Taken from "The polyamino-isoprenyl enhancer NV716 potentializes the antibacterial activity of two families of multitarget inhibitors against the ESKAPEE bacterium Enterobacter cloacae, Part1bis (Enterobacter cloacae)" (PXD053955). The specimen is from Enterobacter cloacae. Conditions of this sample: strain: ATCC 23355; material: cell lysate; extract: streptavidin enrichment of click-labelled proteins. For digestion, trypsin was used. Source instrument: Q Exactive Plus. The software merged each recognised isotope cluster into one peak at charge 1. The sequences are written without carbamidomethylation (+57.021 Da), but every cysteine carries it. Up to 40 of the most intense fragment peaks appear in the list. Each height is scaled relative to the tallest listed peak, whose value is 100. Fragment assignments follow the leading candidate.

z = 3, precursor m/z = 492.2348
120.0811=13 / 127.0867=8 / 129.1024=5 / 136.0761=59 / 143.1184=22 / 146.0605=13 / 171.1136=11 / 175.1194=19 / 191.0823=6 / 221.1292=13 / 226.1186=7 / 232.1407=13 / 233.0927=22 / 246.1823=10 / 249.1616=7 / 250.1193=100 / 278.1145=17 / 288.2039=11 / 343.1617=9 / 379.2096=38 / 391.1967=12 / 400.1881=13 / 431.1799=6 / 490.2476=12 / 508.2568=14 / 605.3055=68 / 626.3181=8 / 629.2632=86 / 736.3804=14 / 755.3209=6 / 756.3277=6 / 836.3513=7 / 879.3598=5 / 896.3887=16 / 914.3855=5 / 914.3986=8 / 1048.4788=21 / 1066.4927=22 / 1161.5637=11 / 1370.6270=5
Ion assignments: 175.12 (y(1)) | 232.14 (y(2)) | 379.21 (y(3)) | 629.26 (y(5)) | 400.19 (y(7)²⁺) | 914.40 (y(8)) | 278.11 (b(2)) | 391.20 (b(3)) | 896.39 (y(8)-H2O) | 1066.49 (y(10)-H2O) | 250.12 (a(2)) | 143.12 (LG-CO internal) | 171.11 (LG internal) | 343.16 (GIDG internal) | 120.08 (immonium F) | 136.08 (immonium Y)
Possible sequences:
1. NYLGIDGIPEFGR with an aluminium ion in place of three protons (+23.958 Da); the site is not settled (very likely)
Observed mass: 1473.683 Da